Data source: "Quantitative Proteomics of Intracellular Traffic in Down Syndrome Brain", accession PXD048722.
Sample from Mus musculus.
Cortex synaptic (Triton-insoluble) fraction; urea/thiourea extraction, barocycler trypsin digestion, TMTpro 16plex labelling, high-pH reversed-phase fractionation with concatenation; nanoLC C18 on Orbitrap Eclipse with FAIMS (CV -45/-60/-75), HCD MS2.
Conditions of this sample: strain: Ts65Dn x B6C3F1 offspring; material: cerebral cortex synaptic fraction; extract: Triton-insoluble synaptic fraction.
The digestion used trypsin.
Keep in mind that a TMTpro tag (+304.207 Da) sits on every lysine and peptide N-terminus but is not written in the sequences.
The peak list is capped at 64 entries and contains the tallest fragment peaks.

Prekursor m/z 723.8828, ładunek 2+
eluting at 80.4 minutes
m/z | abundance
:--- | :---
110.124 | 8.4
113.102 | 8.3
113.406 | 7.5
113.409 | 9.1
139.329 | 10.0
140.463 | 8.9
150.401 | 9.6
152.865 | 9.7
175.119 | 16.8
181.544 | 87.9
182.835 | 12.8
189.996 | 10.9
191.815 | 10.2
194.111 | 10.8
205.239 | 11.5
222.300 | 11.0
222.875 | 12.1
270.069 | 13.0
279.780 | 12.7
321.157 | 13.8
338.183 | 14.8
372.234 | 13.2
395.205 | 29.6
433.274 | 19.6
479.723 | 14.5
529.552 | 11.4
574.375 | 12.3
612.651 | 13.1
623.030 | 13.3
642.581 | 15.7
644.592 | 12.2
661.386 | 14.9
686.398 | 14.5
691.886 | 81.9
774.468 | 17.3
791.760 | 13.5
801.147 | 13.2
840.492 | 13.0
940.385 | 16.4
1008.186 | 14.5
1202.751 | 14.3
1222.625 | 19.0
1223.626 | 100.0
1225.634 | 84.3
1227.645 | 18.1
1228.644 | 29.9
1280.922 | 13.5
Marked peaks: 175.119 [y1], 321.157 [y2-NH3], 338.183 [y2], 433.274 [b1], 661.386 [b3], 691.886 [precursor-CH4SO 2+], 774.468 [b4]
Candidates, best first:
- QVELSTM[Oxidation]YR - highly likely
Elemental formula: C56[13C]7H104N14[15N]2O20S | Monoisotopic mass: 1445.7509 Da | Error: +0.1 ppm | Matched intensity: 19% | Bond coverage: 5 of 8 | Organism: Mus musculus | Neutral mass: 1445.751 Da | Order not shown by the fragments: V2-E3, S5-M7